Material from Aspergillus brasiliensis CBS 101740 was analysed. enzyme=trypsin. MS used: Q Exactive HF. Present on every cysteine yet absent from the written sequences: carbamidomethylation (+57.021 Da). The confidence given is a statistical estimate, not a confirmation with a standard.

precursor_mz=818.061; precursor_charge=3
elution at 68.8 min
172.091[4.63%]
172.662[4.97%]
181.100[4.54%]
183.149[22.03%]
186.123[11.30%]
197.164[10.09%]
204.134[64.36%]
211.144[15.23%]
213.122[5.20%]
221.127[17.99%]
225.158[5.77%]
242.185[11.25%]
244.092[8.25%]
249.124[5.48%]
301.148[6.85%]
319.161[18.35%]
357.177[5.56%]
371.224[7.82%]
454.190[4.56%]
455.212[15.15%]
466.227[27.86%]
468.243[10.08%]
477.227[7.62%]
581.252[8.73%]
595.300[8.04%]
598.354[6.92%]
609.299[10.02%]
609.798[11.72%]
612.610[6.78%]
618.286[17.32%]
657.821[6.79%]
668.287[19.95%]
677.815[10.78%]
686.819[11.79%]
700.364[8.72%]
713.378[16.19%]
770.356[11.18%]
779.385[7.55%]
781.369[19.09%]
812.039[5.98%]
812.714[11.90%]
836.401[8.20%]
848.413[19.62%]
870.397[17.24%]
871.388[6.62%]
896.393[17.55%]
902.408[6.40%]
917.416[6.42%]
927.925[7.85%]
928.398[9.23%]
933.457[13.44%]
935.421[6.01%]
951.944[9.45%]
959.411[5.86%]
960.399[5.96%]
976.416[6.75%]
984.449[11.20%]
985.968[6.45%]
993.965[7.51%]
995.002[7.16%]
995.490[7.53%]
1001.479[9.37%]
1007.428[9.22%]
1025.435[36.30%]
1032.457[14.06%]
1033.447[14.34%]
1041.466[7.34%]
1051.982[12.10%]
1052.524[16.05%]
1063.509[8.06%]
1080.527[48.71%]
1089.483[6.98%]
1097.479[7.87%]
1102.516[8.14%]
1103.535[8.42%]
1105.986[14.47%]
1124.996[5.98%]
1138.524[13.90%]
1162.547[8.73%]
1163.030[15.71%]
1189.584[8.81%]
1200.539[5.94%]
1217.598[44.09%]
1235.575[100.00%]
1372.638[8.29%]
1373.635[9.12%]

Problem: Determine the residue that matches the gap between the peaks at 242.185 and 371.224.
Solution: Subtraction gives 129.039, which matches the residue mass of glutamate (E) (129.043).

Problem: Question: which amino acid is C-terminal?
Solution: Residue: lysine (K).

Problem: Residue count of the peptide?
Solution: Length: 21 residues.

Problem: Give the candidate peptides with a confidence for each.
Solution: {"KLENLDYGFHPIEDLSDFDGK": "99%"}

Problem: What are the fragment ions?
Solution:
internal PI-CO 183.149
y2-H2O 186.123
y2 204.134
internal PI 211.144
b2-NH3 225.158
b2 242.185
internal EN 244.092
y3-H2O 301.148
y3 319.161
internal LEN 357.177
b3 371.224
internal PIED 455.212
y4 466.227
b4-NH3 468.243
y5 581.252
b5 598.354
b10++ 609.299
b10++ M+1 609.798
y11++ 618.286
b11++ 657.821
y6 668.287
y12-H2O++ 677.815
y12++ 686.819
b6 713.378
y7 781.369
prec-H2O+++ 812.039
b14++ 836.401
y15++ 870.397
y8 896.393
y16++ 927.925
b8 933.457
y17++ 984.449
b17++ 993.965
y9-H2O 1007.428
y9 1025.435
y18-H2O++ 1032.457
y18++ 1041.466
b9-NH3 1063.509
b9 1080.527
y19-NH3++ 1097.479
y19++ 1105.986
b19++ 1124.996
y10 1138.524
y20++ 1162.547
b10-NH3 1200.539
b10 1217.598
y11 1235.575
y12 1372.638
y12 M+1 1373.635

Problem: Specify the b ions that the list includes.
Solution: b2, b3, b5, b6, b8, b9, b10, b11, b14, b17 and b19.

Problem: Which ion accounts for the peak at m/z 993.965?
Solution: For m/z 993.965, the assignment is b17++: the first 17 residues (KLENLDYGFHPIEDLSD), charge 2+.